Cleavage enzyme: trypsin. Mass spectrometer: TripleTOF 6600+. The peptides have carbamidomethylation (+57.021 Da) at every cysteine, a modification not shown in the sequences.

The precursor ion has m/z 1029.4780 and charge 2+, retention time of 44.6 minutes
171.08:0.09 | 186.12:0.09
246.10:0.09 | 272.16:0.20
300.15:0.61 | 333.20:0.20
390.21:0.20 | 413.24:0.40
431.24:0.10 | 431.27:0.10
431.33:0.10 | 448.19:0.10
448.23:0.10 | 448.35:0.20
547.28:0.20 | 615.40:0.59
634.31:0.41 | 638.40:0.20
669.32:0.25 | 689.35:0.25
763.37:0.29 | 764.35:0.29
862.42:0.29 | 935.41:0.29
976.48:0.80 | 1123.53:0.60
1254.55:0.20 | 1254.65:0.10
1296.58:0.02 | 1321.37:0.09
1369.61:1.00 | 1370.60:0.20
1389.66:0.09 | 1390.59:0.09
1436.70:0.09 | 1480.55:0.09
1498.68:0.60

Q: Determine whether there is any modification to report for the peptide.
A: Yes. Modification list: acetylation on the N-terminus.

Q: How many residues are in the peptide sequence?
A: The peptide is 18 residues long.

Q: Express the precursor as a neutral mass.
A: Computed: 2056.941 Da. Method: (m/z − 1.00728) × 2.

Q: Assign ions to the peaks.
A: 547.28 is y5, 634.31 is y6 +S, 763.37 is y7 +E, 862.42 is y8 +V, 976.48 is y9 +N, 1123.53 is y10 +F, 1369.61 is y12 +DM, 1498.68 is y13 +E, 300.15 is b3 +(ac)-SGI, 413.24 is b4 +L, 689.35 is b6 +FE, 935.41 is b8 +DM, 272.16 is a3

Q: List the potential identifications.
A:
  (ac)-SGILFEDMFNVESVDSAR 99%

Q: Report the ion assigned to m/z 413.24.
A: What appears at m/z 413.24 is b4, namely the first 4 residues (SGIL), charge 1+.

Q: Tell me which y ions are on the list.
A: y5, y6, y7, y8, y9, y10, y12 and y13.

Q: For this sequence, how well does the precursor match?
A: Calc. m/z 1029.4779, error +0.1 ppm.